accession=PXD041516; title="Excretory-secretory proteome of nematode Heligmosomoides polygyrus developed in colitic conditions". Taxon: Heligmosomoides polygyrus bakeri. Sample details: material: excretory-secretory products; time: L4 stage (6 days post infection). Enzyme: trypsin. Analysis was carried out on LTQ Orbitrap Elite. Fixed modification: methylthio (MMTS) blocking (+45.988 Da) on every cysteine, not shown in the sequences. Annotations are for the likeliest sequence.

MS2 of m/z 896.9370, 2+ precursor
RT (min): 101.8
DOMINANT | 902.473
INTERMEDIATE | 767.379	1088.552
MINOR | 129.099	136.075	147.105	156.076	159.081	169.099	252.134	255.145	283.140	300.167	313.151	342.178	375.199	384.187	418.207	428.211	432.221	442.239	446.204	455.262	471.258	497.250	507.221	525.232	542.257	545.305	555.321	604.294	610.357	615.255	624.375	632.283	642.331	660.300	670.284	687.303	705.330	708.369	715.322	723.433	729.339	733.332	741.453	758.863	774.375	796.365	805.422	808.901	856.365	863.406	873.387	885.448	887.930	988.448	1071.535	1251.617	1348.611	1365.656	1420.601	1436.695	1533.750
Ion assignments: 375.199 = y4, 432.221 = y5, 545.305 = y6, 708.369 = y7, 805.422 = y8, 902.473 = y9, 1088.552 = y10, 1251.617 = y11, 1365.656 = y12, 1436.695 = y13, 1533.750 = y14, 767.379 = y14^2+, 428.211 = b5, 542.257 = b6, 988.448 = b9, 885.448 = y9-17, 1071.535 = y10-17, 758.863 = y14-17^2+, 808.901 = y15-18^2+, 525.232 = b6-17, 687.303 = b7-18, 873.387 = b8-18, 887.930 = precursor-18^2+, 169.099 = PA internal, 283.140 = PAN internal, 342.178 = IGNG internal, 384.187 = TPAN internal, 446.204 = PANY internal, 471.258 = PPYI internal, 632.283 = PANYW internal, 729.339 = PANYWP internal, 136.075 = Imm-Y
Potential peptides:
1. TGTPANYWPPYIGNGGK 99%
PTMs: none | Calculated mass: 1791.8580 Da | Precursor error: +0.8 ppm | Cleavages seen: 11 of 16 | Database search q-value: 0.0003 | Measured neutral mass: 1791.859 Da | Residues whose order the peaks leave open: T1-T3, N14-K17